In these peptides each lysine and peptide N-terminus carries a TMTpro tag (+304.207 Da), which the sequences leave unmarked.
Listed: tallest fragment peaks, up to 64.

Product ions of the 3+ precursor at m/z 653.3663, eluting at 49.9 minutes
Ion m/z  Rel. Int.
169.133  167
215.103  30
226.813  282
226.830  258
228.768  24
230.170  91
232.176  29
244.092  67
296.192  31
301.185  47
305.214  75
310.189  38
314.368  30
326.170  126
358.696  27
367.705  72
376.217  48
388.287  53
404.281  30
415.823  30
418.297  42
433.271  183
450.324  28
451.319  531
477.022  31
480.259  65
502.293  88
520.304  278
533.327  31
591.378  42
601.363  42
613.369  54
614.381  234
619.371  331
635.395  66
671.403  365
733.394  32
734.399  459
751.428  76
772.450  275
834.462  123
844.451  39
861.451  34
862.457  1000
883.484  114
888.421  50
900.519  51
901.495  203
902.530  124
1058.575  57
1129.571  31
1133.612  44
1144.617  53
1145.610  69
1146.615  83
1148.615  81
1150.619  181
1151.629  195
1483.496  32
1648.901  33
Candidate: QSVDQPVQTGYK
Estimated probability: 99%
Next best: none close
Molecular formula: C74[13C]14H142N18[15N]4O27
Calculated monoisotopic mass: 1957.0766 Da
Error: +0.2 ppm
Bonds covered: 10 of 11
Matched peaks:
m/z 215.10: internal-VD
m/z 244.09: internal-DQ
m/z 305.21: tag ion
m/z 433.27: b1
m/z 451.32: y1
m/z 502.29: b2-H2O
m/z 520.30: b2
m/z 591.38: a3
m/z 601.36: b3-H2O
m/z 614.38: y2
m/z 619.37: b3
m/z 671.40: y3
m/z 734.40: b4
m/z 772.45: y4
m/z 834.46: a5
m/z 844.45: b5-H2O
m/z 862.46: b5
m/z 883.48: y5-NH3
m/z 1058.58: b7

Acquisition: The digest was prepared with trypsin. The peptides were measured on Orbitrap Fusion Lumos.